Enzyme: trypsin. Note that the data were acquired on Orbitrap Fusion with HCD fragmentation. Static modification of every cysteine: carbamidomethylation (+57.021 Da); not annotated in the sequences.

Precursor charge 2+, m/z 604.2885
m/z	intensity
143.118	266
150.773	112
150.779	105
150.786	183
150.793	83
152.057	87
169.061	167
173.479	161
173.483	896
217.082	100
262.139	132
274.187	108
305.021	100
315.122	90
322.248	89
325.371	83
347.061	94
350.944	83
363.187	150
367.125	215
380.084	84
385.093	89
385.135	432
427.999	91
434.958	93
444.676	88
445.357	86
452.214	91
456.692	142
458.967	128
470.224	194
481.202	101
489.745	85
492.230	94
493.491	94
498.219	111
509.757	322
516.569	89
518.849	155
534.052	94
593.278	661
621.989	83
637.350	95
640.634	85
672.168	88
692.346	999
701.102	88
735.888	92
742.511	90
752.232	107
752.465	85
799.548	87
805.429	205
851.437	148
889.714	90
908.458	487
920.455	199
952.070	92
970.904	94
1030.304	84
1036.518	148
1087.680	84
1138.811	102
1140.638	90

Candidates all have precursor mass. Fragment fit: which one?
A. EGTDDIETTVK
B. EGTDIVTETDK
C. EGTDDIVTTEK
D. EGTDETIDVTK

B - EGTDIVTETDK.

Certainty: secure
Peaks accounted for: y6 (692.346), y5 (593.278), b4-H2O (385.135), y7 (805.429), y8 (920.455), b2-H2O (169.061), y3 (363.187), y2 (262.139), b5-H2O (498.219), y4 (492.230), y8-NH3 2+ (452.214)